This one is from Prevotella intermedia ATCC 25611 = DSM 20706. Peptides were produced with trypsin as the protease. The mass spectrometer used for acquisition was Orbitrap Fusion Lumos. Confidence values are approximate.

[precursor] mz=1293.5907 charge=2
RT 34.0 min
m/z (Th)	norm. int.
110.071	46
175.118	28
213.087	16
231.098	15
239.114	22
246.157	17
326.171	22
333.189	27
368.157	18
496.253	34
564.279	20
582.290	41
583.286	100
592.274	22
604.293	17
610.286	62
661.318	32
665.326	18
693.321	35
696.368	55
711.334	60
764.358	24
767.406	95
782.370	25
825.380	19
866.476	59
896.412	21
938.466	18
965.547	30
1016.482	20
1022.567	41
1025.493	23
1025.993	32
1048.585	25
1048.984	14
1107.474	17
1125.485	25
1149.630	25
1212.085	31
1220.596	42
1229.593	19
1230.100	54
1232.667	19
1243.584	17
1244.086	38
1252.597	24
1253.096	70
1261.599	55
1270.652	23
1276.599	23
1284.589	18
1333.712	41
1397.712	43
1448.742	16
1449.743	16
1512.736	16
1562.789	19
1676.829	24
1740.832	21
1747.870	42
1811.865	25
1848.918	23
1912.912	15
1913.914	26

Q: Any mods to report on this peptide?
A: Yes. Modification entry: oxidation on M12 and oxidation on M14.

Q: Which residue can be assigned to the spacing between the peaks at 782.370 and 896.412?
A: The spacing of 114.042 matches asparagine (N), whose residue mass is 114.043.

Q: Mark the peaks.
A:
- y1, 175.118
- y2, 246.157
- y3, 333.189
- y4, 496.253
- y5, 583.286
- y6, 696.368
- y7, 767.406
- y8, 866.476
- y9, 965.547
- b2, 231.098
- b5, 610.286
- b6, 711.334
- b7, 782.370
- b8, 896.412
- b10, 1125.485
- y10-CH4SO, 1048.585
- y11-CH4SO, 1149.630
- y13-CH4SO, 1397.712
- y14-CH4SO, 1512.736
- y16-CH4SO, 1740.832
- y17-CH4SO, 1811.865
- y18-CH4SO, 1912.912
- y19-NH3++, 1048.984
- b2-H2O, 213.087
- b3-H2O, 326.171
- b5-H2O, 592.274
- b6-H2O, 693.321
- b7-H2O, 764.358
- b10-H2O, 1107.474
- a5, 582.290
- prec-CH4SO++, 1261.599
- prec-H2O++, 1284.589
- internal HT, 239.114
- internal EHT, 368.157
- H immonium, 110.071
- y18-CH4SO M+1, 1913.914

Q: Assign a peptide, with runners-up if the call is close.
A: ETIEHTANNDTM[Oxidation]TM[Oxidation]VVALSYSAR, near certain, 99%

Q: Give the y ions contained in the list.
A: y1, y2, y3, y4, y5, y6, y7, y8 and y9.

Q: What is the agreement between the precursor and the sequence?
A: The calculated m/z comes out at 1293.5942, for an error of -2.7 ppm.

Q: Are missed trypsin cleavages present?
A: No missed sites.

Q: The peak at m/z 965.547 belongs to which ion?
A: At m/z 965.547 the ion is y9, which denotes the last 9 residues (VVALSYSAR), charge 1+.